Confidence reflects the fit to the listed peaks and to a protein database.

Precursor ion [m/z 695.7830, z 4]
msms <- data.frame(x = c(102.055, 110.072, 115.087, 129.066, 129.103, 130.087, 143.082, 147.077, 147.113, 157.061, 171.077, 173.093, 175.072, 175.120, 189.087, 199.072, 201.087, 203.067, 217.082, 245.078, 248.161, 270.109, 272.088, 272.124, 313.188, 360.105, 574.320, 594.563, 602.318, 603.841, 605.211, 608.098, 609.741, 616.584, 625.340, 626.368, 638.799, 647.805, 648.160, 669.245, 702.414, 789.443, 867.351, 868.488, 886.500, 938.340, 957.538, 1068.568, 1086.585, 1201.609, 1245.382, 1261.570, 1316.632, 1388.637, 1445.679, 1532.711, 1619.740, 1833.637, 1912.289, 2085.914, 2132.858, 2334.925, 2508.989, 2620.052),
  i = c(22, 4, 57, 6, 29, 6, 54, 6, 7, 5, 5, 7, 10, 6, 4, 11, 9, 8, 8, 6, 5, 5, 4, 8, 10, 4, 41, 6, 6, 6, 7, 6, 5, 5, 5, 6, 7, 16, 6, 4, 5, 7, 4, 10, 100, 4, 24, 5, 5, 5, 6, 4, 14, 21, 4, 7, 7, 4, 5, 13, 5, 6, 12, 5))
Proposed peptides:
#1 AAESSSDSSDSDSSEDDEAPSKPAGTTK and a sodium ion in place of a proton (+21.982 Da), position not fixed by the fragments	fairly confident, 90%
Protein match: Nucleolar and coiled-body phosphoprotein 1 (NOLC1, Q14978); Protein positions: 358-385
Peak assignments:
y9	886.500
a2	115.087
b2	143.082
y6	574.320
y1-H2O	129.103
y10	957.538
imm E	102.055
y13	1316.632
y25	2508.989
internal ES-H2O	199.072
internal SS	175.072
y9-H2O	868.488
internal PSK	313.188
internal AE	201.087
b3	272.124
internal ES	217.082
internal SD	203.067
internal AE-CO	173.093
y16	1619.740
y1	147.113
y8	789.443
y15	1532.711
internal SS-CO	147.077
y23	2334.925
y1-NH3	130.087
internal ED	245.078
internal AG	129.066
y7	702.414
y11	1086.585
y12	1201.609
y21	2132.858
y2	248.161
y11-H2O	1068.568
y26-H2O	2620.052
internal SS-H2O	157.061
internal ES-CO	189.087
internal EDD	360.105
y14	1445.679

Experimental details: The sample derives from Homo sapiens. Conditions of this sample: strain: HCT116 RAD21-mAID-mClover OsTIR1; material: chromatin-bound protein immunoprecipitate. Enzyme: trypsin. Acquisition instrument: Q Exactive. Where isotope peaks gave a fragment's charge, it was converted to its singly charged m/z.